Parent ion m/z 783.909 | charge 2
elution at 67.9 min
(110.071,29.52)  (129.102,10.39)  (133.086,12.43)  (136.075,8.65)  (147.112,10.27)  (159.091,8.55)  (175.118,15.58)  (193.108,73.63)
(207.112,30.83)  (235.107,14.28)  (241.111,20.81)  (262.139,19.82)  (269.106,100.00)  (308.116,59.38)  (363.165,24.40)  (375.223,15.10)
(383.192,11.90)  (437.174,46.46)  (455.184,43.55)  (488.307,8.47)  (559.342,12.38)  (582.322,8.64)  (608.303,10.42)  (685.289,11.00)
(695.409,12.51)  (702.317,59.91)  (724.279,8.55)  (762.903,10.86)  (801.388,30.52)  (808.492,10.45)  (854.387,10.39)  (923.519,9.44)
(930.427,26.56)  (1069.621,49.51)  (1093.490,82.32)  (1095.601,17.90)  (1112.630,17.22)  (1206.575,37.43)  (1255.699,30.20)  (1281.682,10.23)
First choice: HMWPGDIK[Carbamyl]AILDK
Posterior probability: 90%
PTMs: carbamylation on K8
Calculated monoisotopic mass: 1565.8024 Da
Bond coverage: 8 of 12
Residues the ladder does not order: H1-M2, P4-D6, I7-K8
Identified fragments:
mz,ion
110.07,imm H
129.10,y1-H2O
147.11,y1
159.09,imm W
241.11,a2
262.14,y2
269.11,b2
375.22,y3
383.19,internal PGDI
437.17,b3-H2O
455.18,b3
488.31,y4
559.34,y5
724.28,b6
1095.60,y10-NH3
1112.63,y10
1281.68,y11-NH3

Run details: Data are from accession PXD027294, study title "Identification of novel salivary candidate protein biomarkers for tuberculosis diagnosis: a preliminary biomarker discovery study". The material is from Homo sapiens. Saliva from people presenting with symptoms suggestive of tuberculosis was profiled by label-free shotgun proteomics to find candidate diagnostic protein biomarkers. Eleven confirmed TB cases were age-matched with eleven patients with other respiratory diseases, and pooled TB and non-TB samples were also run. Recorded for this sample: material: saliva. Digestion was done with trypsin. Acquired on Q Exactive with HCD.